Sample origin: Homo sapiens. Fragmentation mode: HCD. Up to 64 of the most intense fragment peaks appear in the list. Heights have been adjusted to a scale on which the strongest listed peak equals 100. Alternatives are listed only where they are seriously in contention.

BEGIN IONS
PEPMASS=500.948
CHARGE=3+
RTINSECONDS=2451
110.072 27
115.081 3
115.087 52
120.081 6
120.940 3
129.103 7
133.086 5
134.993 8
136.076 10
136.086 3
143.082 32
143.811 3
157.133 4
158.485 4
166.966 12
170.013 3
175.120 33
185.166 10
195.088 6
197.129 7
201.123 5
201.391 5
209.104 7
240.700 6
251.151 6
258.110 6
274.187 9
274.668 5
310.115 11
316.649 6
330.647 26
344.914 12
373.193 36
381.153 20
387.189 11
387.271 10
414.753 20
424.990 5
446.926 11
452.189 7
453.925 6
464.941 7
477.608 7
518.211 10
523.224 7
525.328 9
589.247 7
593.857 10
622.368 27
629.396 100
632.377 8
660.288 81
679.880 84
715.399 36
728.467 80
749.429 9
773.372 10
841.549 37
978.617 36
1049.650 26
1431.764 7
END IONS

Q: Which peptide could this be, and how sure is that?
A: AADGHAHIVELLVR
Estimated probability: 99%

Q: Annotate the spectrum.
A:
* 110.07 = immonium H
* 115.09 = a2
* 143.08 = b2
* 175.12 = y1
* 195.09 = int. GH
* 209.10 = int. HA
* 251.15 = int. HI
* 258.11 = b3
* 274.19 = y2
* 310.12 = int. DGH
* 330.65 = b7²⁺
* 381.15 = int. ADGH
* 387.19 = b8²⁺
* 387.27 = y3
* 452.19 = b5
* 523.22 = b6
* 525.33 = y9²⁺
* 593.86 = y10²⁺
* 622.37 = y11²⁺
* 629.40 = y5
* 660.29 = b7
* 679.88 = y12²⁺
* 715.40 = y13²⁺
* 728.47 = y6
* 773.37 = b8
* 841.55 = y7
* 978.62 = y8
* 1049.65 = y9

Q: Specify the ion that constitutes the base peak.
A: The ion at m/z 629.396 is y5, corresponding to the last 5 residues (ELLVR), charge 1+.

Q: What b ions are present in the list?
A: b2, b3, b5, b6, b7 and b8.

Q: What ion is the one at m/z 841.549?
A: Ion: y7. m/z: 841.549. Corresponds to the last 7 residues (IVELLVR), charge 1+.